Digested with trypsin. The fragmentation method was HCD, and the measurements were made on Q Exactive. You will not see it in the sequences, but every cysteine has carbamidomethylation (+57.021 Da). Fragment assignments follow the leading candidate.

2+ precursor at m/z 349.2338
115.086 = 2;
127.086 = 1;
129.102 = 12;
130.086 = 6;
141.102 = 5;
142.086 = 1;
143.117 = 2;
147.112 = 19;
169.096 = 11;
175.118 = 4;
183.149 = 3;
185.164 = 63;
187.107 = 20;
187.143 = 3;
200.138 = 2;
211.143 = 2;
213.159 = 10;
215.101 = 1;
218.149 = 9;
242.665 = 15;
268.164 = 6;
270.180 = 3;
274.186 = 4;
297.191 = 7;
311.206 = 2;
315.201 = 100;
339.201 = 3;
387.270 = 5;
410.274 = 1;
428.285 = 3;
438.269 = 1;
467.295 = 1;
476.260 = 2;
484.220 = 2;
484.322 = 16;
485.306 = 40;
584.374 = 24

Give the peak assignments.
  147.11 y1 +K
  218.15 y2 +A
  315.20 y3 +P
  428.29 y4 +L
  485.31 y5 +G
  584.37 y6 +V
  213.16 b2 +IV
  270.18 b3 +G
  129.10 y1-H2O
  130.09 y1-NH3
  200.14 y2-H2O
  297.19 y3-H2O
  410.27 y4-H2O
  185.16 a2
  141.10 int PA-CO
  169.10 int PA
  183.15 int LP-CO
  211.14 int LP
  268.16 int GLP
  339.20 int GLPA

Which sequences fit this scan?
1. IVGLPAK (prob. 99%)

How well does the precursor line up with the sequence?
That is an error of -0.5 ppm, since the calculated m/z is 349.2340.

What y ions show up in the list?
y1, y2, y3, y4, y5 and y6.